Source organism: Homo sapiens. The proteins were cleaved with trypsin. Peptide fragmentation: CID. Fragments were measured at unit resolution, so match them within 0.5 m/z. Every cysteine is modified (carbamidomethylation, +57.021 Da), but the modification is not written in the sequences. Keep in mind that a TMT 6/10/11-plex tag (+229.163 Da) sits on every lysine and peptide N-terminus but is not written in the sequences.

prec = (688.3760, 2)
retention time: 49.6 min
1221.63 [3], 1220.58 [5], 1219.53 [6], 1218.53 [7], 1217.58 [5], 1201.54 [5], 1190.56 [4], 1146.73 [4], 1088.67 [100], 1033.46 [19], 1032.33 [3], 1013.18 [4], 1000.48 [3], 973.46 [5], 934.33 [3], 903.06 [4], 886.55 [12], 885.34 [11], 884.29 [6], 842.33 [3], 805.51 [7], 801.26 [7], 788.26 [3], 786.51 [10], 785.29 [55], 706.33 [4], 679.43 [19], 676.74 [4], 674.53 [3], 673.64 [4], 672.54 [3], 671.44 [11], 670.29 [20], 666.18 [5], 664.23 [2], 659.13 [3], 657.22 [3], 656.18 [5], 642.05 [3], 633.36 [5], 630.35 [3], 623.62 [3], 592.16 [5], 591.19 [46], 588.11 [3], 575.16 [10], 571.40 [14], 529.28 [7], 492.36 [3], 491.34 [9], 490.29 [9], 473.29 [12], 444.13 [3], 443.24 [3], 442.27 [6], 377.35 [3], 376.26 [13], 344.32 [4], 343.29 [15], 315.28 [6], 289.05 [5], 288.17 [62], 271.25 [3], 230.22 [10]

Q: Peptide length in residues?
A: 10 residues.

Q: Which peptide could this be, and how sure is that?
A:
#1 IVEVDGMDLR	99%

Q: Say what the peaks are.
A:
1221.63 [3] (n/a), 1220.58 [5] (n/a), 1219.53 [6] (n/a), 1218.53 [7] (n/a), 1217.58 [5] (n/a), 1201.54 [5] (b9), 1190.56 [4] (n/a), 1146.73 [4] (n/a), 1088.67 [100] (b8), 1033.46 [19] (y9), 1032.33 [3] (n/a), 1013.18 [4] (n/a), 1000.48 [3] (n/a), 973.46 [5] (b7), 934.33 [3] (y8), 903.06 [4] (n/a), 886.55 [12] (n/a), 885.34 [11] (n/a), 884.29 [6] (n/a), 842.33 [3] (b6), 805.51 [7] (n/a), 801.26 [7] (n/a), 788.26 [3] (y7-17), 786.51 [10] (n/a), 785.29 [55] (b5), 706.33 [4] (y6), 679.43 [19] (p-18(2+)), 676.74 [4] (n/a), 674.53 [3] (n/a), 673.64 [4] (n/a), 672.54 [3] (n/a), 671.44 [11] (b4+i), 670.29 [20] (b4), 666.18 [5] (n/a), 664.23 [2] (n/a), 659.13 [3] (n/a), 657.22 [3] (n/a), 656.18 [5] (n/a), 642.05 [3] (n/a), 633.36 [5] (n/a), 630.35 [3] (n/a), 623.62 [3] (n/a), 592.16 [5] (y5+i), 591.19 [46] (y5), 588.11 [3] (n/a), 575.16 [10] (n/a), 571.40 [14] (b3), 529.28 [7] (n/a), 492.36 [3] (n/a), 491.34 [9] (n/a), 490.29 [9] (n/a), 473.29 [12] (n/a), 444.13 [3] (n/a), 443.24 [3] (n/a), 442.27 [6] (b2), 377.35 [3] (n/a), 376.26 [13] (n/a), 344.32 [4] (n/a), 343.29 [15] (b1), 315.28 [6] (a1), 289.05 [5] (n/a), 288.17 [62] (y2), 271.25 [3] (n/a), 230.22 [10] (n/a)